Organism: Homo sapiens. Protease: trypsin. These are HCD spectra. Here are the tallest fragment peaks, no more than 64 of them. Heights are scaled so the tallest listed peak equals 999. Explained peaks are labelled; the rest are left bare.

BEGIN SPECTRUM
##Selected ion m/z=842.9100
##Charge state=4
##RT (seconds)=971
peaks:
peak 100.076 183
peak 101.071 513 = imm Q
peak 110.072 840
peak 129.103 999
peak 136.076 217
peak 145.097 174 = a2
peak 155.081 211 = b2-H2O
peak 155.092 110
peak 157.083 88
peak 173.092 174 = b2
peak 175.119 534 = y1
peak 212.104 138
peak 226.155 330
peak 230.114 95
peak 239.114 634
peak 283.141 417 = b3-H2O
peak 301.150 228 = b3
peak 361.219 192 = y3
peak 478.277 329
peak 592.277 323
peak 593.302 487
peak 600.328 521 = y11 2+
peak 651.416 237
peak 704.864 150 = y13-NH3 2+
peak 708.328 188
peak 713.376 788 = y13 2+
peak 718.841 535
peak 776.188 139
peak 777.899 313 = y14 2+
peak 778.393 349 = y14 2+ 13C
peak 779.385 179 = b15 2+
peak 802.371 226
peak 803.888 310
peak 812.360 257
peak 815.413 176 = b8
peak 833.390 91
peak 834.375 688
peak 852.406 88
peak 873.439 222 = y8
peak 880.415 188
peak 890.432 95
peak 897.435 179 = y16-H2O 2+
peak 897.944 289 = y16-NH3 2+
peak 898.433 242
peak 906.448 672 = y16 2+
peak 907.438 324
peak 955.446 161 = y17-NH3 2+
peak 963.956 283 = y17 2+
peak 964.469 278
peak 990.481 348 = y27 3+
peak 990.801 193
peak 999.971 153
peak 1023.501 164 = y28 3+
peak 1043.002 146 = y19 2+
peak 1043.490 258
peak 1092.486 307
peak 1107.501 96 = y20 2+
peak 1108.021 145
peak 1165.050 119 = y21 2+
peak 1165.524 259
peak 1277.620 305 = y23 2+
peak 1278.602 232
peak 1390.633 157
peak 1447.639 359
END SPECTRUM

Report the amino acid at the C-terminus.
Arginine, symbol R.

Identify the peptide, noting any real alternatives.
ATQVGEKTPKDESAN[+0.9840]QEEPEARVPAQSESVR
Estimated probability: 0.98